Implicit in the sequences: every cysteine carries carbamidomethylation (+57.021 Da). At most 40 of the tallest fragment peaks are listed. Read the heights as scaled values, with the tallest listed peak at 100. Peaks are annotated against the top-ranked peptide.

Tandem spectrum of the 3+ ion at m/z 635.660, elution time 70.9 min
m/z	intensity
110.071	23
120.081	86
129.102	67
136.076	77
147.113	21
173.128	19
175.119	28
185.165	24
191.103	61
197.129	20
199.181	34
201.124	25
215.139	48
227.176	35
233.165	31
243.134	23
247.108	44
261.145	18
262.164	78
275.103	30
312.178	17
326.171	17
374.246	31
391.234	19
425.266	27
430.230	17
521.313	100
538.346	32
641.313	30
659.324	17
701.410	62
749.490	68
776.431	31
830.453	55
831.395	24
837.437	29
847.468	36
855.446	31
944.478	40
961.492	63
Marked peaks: y1 = 175.119; y2 = 312.178; y3 = 425.266; y4 = 538.346; y5 = 701.410; y6 = 830.453; y7 = 961.492; b7 = 831.395; b8 = 944.478; y10-NH3++ = 659.324; immonium H = 110.071; immonium Y = 136.076
Shortlist:
- KIVDDMELMEYLIHR | firm, 99%
Molecular formula: C84H137N21O25S2; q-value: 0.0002; Order taken from the database: K1-E7

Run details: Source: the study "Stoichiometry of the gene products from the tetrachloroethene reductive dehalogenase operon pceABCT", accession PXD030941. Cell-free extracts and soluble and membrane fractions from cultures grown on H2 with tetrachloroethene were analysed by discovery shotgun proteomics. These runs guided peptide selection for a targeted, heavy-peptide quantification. The digestion used trypsin. Instrument for these spectra: Orbitrap Exploris 480.